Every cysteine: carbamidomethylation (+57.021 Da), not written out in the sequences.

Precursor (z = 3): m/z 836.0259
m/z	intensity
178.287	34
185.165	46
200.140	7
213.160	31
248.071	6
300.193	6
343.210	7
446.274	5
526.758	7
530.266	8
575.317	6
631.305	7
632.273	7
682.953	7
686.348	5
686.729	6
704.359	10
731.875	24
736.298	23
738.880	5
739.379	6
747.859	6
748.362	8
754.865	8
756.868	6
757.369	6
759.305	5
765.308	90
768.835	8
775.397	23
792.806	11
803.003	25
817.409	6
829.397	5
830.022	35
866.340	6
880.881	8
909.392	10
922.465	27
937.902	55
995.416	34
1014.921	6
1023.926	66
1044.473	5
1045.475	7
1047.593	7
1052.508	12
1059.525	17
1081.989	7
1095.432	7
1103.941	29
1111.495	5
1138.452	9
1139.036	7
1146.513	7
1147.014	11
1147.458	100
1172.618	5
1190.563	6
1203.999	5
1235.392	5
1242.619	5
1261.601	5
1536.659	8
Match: VLSCGN[+0.9840]GGSHCDAMHFAEELTGR
Certainty: 0.99
Molecular formula: C101H156N32O37S3 | Cleavages seen: 17 of 22 | Source protein: Phosphoheptose isomerase (gmhA, P63225) | Protein positions: 47-69 | Protein's organism: Escherichia coli | Order not shown by the fragments: S9-H10, C11-D12, L20-R23
Interpreted peaks: 1147.458: y21^2+, 765.308: y21^3+, 1023.926: y19^2+, 937.902: y17^2+, 185.165: a2, 830.022: p-H2O^3+, 995.416: y18^2+, 213.160: b2, 1103.941: y20^2+, 922.465: y8, 803.003: y22^3+, 736.298: y20^3+, 775.397: y7, 1059.525: y9, 792.806: b15^2+, 909.392: y16^2+, 704.359: y6, 1138.452: y21-H2O^2+, 530.266: y9^2+, 1536.659: y13, 768.835: y13^2+, 880.881: y15^2+, 632.273: b6, 631.305: y11^2+, 1095.432: y20-NH3^2+, 300.193: b3, 248.071: internal-SC, 866.340: b16^2+, 575.317: y5, 1190.563: y10, 1014.921: y19-H2O^2+, 446.274: y4, 1203.999: y22^2+, 686.348: y6-H2O, 1261.601: y11

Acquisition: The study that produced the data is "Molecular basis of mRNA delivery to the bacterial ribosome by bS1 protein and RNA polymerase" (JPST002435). The biological material was derived from Escherichia coli. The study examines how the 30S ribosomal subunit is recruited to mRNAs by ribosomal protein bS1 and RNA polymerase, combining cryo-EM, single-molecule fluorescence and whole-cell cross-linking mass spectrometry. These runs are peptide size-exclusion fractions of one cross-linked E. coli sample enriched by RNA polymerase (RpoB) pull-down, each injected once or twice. Whole-cell cross-linking of E. coli, RpoB pull-down, digestion, peptide size-exclusion chromatography fractionation; LC-MS/MS on Orbitrap Fusion Lumos. Enzymatic digestion was performed using trypsin. The measurements used Orbitrap Fusion Lumos as the mass spectrometer and HCD for fragmentation.